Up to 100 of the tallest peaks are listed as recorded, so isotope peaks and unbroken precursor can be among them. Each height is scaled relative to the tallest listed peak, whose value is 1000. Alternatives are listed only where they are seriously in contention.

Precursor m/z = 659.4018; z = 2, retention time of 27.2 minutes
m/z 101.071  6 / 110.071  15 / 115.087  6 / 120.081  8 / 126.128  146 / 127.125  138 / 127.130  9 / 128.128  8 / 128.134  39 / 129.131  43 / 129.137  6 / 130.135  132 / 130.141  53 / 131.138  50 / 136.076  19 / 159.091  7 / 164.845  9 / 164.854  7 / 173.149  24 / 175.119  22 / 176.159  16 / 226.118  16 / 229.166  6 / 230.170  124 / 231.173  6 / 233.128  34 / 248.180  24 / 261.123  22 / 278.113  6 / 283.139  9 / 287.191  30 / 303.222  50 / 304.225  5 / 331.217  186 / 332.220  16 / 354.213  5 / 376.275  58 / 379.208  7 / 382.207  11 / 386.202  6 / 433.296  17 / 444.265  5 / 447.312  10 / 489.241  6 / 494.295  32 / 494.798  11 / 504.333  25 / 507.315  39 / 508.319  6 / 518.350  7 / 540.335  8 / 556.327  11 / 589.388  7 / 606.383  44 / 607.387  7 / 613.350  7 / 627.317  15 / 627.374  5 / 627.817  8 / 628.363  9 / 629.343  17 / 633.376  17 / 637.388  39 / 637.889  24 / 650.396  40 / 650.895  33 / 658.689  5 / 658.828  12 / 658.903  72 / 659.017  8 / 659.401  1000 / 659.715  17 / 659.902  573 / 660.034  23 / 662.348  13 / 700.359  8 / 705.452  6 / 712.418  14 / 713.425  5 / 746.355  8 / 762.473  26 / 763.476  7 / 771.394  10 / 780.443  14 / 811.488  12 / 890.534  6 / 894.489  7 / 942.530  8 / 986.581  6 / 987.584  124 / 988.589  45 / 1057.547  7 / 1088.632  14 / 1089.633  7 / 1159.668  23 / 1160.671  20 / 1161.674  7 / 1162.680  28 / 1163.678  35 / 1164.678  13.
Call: [TMT6plex]-TPQGVVMK[TMT6plex] (very strong)
Mods: a TMT 6/10/11-plex tag on the N-terminus and a TMT 6/10/11-plex tag on K8
Elemental formula: C53[13C]8H106N12[15N]2O15S
Precursor error: -0.1 ppm
Explained intensity: 79%
Organism: Oceanidesulfovibrio marinus
Residues whose order the peaks leave open: none
Peak labels: 101.071: Q immonium | 126.128: tag reporter | 127.125: tag reporter | 127.130: tag reporter | 128.128: tag reporter | 128.134: tag reporter | 129.131: tag reporter | 129.137: tag reporter | 130.135: tag reporter | 130.141: tag reporter | 131.138: tag reporter | 226.118: PQ internal | 230.170: cleaved tag | 231.173: cleaved tag iso1 | 283.139: PQG internal | 303.222: a1 | 304.225: a1 iso1 | 331.217: b1 | 332.220: b1 iso1 | 376.275: y1 | 382.207: PQGV internal | 494.295: y7^2 | 494.798: y7^2 iso1 | 507.315: y2 | 508.319: y2 iso1 | 556.327: b3 | 606.383: y3 | 607.387: y3 iso1 | 613.350: b4 | 650.396: precursor-H2O^2 | 650.895: precursor-H2O^2 iso1 | 659.401: precursor^2 | 659.902: precursor^2 iso1 | 705.452: y4 | 712.418: b5 | 713.425: b5 iso1 | 762.473: y5 | 763.476: y5 iso1 | 811.488: b6 | 890.534: y6 | 942.530: b7 | 987.584: y7 | 988.589: y7 iso1

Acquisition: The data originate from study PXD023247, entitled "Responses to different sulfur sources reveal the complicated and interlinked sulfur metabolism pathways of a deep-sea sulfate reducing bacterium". Species of origin: Oceanidesulfovibrio marinus. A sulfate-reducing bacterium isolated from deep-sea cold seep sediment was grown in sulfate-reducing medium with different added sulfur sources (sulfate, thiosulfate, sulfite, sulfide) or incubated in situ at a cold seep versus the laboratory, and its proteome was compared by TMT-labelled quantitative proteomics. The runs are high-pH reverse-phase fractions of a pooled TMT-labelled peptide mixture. The sample: run type: fraction series; strain: CS1; material: cells. Cleavage enzyme: trypsin. The fragmentation method was HCD, and the measurements were made on Q Exactive Plus.